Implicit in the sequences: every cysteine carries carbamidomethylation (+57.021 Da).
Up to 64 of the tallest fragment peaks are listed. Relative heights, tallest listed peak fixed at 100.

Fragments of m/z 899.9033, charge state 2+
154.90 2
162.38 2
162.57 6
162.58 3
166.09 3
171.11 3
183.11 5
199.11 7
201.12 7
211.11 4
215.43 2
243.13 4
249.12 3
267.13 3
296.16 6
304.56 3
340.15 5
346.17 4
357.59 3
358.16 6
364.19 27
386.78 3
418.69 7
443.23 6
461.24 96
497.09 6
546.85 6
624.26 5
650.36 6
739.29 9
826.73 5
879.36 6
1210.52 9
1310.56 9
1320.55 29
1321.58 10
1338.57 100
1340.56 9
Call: EVELEDLHEDEPPTF (confidence 0.90)
Modified residues: none; Monoisotopic mass: 1797.7945 Da; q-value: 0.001; Precursor neutral mass: 1797.792 Da; Residues the ladder does not order: E1-E3, L4-E11
Labelled peaks:
b11	1338.57
y4	461.24
b11-H2O	1320.55
y3	364.19
y11-H2O	1310.56
a2	201.12
int PT	199.11
int PPT	296.16
b3	358.16
y4-H2O	443.23
b3-H2O	340.15
b2-H2O	211.11
int EL	243.13
y3-H2O	346.17
int PT-CO	171.11
y1	166.09
y2	267.13
y2-H2O	249.12

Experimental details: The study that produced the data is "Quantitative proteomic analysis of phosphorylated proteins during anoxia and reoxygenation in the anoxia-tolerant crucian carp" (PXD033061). The specimen is from Carassius carassius. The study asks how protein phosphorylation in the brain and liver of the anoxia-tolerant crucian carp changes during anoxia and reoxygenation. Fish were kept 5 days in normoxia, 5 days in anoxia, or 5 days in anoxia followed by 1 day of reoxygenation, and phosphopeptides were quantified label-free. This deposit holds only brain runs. Sample conditions: material: brain; extract: phosphopeptides (TiO2 enrichment). Proteins were cut into peptides with trypsin. The data come from Q Exactive.